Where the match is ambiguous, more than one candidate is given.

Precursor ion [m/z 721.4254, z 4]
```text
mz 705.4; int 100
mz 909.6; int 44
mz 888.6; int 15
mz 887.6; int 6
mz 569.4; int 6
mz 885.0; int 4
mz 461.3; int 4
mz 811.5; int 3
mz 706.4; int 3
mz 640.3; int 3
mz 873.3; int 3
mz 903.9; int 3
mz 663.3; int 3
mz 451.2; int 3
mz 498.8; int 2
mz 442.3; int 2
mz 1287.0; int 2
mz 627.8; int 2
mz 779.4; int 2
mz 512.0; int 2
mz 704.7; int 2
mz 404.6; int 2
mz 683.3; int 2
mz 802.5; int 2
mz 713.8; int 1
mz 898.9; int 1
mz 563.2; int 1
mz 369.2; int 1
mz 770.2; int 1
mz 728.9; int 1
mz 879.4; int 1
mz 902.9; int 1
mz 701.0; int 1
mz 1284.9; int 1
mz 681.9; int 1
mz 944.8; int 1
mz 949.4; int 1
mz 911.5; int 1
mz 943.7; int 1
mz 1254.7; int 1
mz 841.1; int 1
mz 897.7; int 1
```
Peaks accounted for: 442.3 y(2)++ | 451.2 y(1) | 461.3 b(3)++ | 498.8 y(3)++ | 512.0 b(4)++ | 569.4 b(5)++ | 627.8 y(5)++ | 640.3 b(7)++ | 663.3 y(6)++ | 705.4 b(8)-H2O++ or b(8)-NH3++ | 779.4 b(9)++ | 811.5 b(14)+++ | 873.3 y(10)++
Proposed peptide: (tmtpro)-K(tmtpro)AITDAAM(ox)MAEELK(tmtpro)K(tmtpro) (prob. 0.95) or (tmtpro)-K(tmtpro)AITDAAMM(ox)AEELK(tmtpro)K(tmtpro) (prob. 0.05)
The fragments leave the site open.
Mods: a TMTpro tag on the N-terminus, a TMTpro tag on K1, oxidation on M8, a TMTpro tag on K14 and a TMTpro tag on K15
Formula: C102[13C]28H224N22[15N]8O36S2
Precursor error: -1.3 ppm
Intensity explained: 56%
Backbone bonds with an ion: 9 of 14
Neutral mass: 2881.672 Da
Order not shown by the fragments: K1-I3, M8-M9

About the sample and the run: Organism of origin: Homo sapiens. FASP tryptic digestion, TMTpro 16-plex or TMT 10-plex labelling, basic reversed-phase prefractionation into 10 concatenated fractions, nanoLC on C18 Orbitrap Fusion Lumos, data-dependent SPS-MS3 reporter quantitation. Protease used: trypsin. The fragmentation method was CID, and the measurements were made on Orbitrap Fusion Lumos. Expect fragment mass errors of up to 0.5 m/z.